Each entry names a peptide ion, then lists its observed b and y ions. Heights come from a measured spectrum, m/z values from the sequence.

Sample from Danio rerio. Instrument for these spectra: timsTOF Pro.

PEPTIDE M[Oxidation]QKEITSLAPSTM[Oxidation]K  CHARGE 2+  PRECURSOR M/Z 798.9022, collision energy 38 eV
276.10 295 b2+
294.15 521 y2+
395.20 591 y3+
404.20 295 b3+
482.23 232 y4+
533.24 364 b4+
579.28 999 y5+
646.32 842 b5+
650.32 364 y6+
747.37 515 b6+
763.40 283 y7+
834.40 63 b7+
850.43 82 y8+
947.49 57 b8+
951.48 251 y9+
1018.52 195 b9+
1064.57 69 y10+
1193.61 333 y11+
1202.61 201 b11+

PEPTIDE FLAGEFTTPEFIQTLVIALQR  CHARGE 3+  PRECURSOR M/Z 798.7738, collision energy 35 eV
261.16 192 b2+
300.70 154 y5++
303.18 143 y2+
332.20 173 b3+
350.23 176 y6++
389.22 173 b4+
406.77 267 y7++
416.26 368 y3+
457.30 150 y8++
487.30 999 y4+
518.26 342 b5+
521.32 308 y9++
577.87 252 y10++
600.38 868 y5+
651.40 222 y11++
665.33 38 b6+
699.45 537 y6+
764.45 323 y13++
766.38 158 b7+
812.54 259 y7+
814.97 113 y14++
867.42 146 b8+
913.58 98 y8+
964.48 68 b9+
1041.64 203 y9+
1067.58 143 y19++
1093.52 143 b10+
1154.73 83 y10+
1240.59 83 b11+
1301.79 158 y11+
1353.67 45 b12+

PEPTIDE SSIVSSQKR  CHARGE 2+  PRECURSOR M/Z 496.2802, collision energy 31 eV
288.16 45 b3+
303.21 46 y2+
387.22 28 b4+
431.27 131 y3+
518.30 227 y4+
605.34 999 y5+
704.40 494 y6+
817.44 24 b8+
817.49 96 y7+
904.52 31 y8+

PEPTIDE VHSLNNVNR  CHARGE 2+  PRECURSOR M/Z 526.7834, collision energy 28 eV
237.13 245 b2+
289.16 314 y2+
324.17 230 b3+
388.23 510 y3+
502.27 126 y4+
616.32 189 y5+
665.34 63 b6+
729.40 433 y6+
764.40 70 b7+
816.43 999 y7+

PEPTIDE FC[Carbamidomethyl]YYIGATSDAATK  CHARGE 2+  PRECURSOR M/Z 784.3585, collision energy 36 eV
248.16 552 y2+
308.11 681 b2+
319.20 658 y3+
471.17 494 b3+
505.26 118 y5+
634.23 447 b4+
693.34 106 y7+
747.32 729 b5+
764.38 599 y8+
804.34 329 b6+
821.40 999 y9+
934.48 458 y10+
1097.55 141 y11+
1260.61 129 y12+

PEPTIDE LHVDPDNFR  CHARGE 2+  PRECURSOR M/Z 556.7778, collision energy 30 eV
251.15 697 b2+
322.19 99 y2+
350.22 422 b3+
436.23 178 y3+
465.25 309 b4+
551.26 44 y4+
648.31 999 y5+
677.33 124 b6+
763.34 128 y6+
791.37 94 b7+
862.41 267 y7+
999.46 19 y8+

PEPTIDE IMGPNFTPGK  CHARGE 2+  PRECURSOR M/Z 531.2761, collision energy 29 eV
245.13 287 b2+
301.19 999 y3+
302.15 344 b3+
402.23 287 y4+
513.25 494 b5+
549.30 149 y5+
663.35 413 y6+
760.40 344 y7+
761.37 494 b7+
817.42 850 y8+
948.46 241 y9+

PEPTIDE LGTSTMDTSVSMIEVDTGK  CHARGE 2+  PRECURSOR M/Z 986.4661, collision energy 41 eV
305.18 279 y3+
359.19 999 b4+
420.21 697 y4+
460.24 337 b5+
519.28 302 y5+
591.28 221 b6+
648.32 569 y6+
706.31 616 b7+
761.40 453 y7+
807.36 209 b8+
892.44 395 y8+
894.39 825 b9+
979.48 511 y9+
1078.54 256 y10+
1080.49 232 b11+
1165.58 465 y11+
1324.61 476 b13+
1381.65 279 y13+

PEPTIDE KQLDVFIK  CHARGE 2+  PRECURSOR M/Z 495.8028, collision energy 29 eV
260.20 362 y2+
370.24 999 b3+
407.27 274 y3+
485.27 966 b4+
506.33 527 y4+
584.34 801 b5+
621.36 121 y5+
731.41 549 b6+
734.44 505 y6+
844.49 110 b7+
862.50 604 y7+

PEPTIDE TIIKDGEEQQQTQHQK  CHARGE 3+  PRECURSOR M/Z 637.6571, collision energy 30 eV
215.14 214 b2+
275.17 571 y2+
328.22 557 b3+
412.23 771 y3+
443.73 585 b8++
449.23 328 y7++
507.76 742 b9++
513.26 328 y8++
540.29 599 y4+
571.34 342 b5+
571.79 685 b10++
577.78 571 y9++
628.37 457 b6+
635.82 614 b11++
641.34 814 y5+
642.30 385 y10++
670.81 742 y11++
686.34 685 b12++
728.33 814 y12++
757.41 942 b7+
769.40 814 y6+
792.37 913 y13++
818.90 257 b14++
848.92 999 y14++
882.93 328 b15++
886.45 128 b8+
897.45 642 y7+
1014.51 485 b9+
1142.57 314 b10+

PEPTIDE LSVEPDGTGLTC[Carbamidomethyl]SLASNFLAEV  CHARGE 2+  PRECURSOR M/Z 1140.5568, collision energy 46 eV
300.19 404 b3+
318.17 191 y3+
429.23 531 b4+
578.32 191 y5+
641.31 850 b6+
779.39 191 y7+
799.38 425 b8+
850.43 744 y8+
856.40 213 b9+
963.51 213 y9+
969.49 999 b10+
1050.55 531 y10+
1070.54 786 b11+
1210.58 510 y11+